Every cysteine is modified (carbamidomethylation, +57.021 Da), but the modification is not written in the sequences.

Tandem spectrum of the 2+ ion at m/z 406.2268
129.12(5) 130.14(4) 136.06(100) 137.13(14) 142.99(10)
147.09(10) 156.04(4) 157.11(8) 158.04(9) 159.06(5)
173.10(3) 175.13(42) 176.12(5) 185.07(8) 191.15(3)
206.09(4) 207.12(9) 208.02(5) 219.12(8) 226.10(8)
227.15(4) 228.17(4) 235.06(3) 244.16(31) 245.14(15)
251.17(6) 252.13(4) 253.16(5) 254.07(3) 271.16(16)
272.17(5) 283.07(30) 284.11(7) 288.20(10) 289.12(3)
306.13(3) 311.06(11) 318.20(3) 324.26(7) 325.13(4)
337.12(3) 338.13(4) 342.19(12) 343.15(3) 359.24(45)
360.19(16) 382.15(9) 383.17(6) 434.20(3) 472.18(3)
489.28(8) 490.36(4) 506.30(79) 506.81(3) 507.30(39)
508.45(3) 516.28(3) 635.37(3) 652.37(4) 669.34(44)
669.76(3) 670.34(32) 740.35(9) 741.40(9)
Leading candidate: AAYFALR, 99%
Molecular formula: C39H58N10O9 | Precursor mass error: +0.3 ppm | Explained intensity: 51% | Backbone bonds with an ion: 6 of 6 | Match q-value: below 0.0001 | Source protein: Vesicle-fusing ATPase (Tery_2337, Q112L7) | Position in protein: 319-325 | Order taken from the database: none
Peak assignments: 136.06 imm(Y); 506.30 y4; 359.24 y3; 669.34 y5; 175.13 y1; 271.16 y2-NH3; 342.19 y3-NH3; 288.20 y2; 142.99 b2; 158.04 y1-NH3; 740.35 y6; 489.28 y4-NH3; 157.11 y1-H2O; 652.37 y5-NH3; 306.13 b3

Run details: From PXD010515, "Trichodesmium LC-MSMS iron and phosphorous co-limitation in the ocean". Biological source: Trichodesmium erythraeum IMS101. Recorded for this sample: strain: IMS101. Digested with trypsin. Analysis was carried out on Orbitrap Fusion. Fragment m/z values are accurate only to about 0.5.